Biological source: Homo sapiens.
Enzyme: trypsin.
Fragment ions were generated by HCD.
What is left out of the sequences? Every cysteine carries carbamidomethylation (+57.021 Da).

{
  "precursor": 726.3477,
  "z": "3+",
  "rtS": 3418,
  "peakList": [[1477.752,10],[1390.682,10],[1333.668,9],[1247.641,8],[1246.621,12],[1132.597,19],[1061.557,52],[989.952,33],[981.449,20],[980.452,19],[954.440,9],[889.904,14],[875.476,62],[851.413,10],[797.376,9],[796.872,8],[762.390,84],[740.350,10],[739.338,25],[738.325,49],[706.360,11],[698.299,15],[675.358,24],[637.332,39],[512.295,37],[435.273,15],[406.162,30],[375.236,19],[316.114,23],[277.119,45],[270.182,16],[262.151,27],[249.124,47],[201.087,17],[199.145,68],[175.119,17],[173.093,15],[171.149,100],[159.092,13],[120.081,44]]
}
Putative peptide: VVAEDADSGSNAWLSYHISR (very strong, 99%)
PTMs: none | Monoisotopic mass: 2176.0185 Da | Mass error: +1.3 ppm | Share of listed intensity explained: 62% | Cleavages seen: 15 of 19 | Precursor neutral mass: 2176.021 Da | Order not fixed by the main ion series: D5-A6, D7-S8, S10-N11
Explained peaks: 159.09 imm(W), 171.15 a2+, 173.09 internal-AE-CO, 175.12 y1+, 199.15 b2+, 201.09 internal-AE, 262.15 y2+, 270.18 b3+, 316.11 internal-AED, 375.24 y3+, 512.30 y4+, 675.36 y5+, 762.39 y6+, 796.87 y14++, 797.38 y14++ 13C, 875.48 y7+, 889.90 y16++, 989.95 y18++, 1061.56 y8+, 1132.60 y9+, 1333.67 y11+, 1390.68 y12+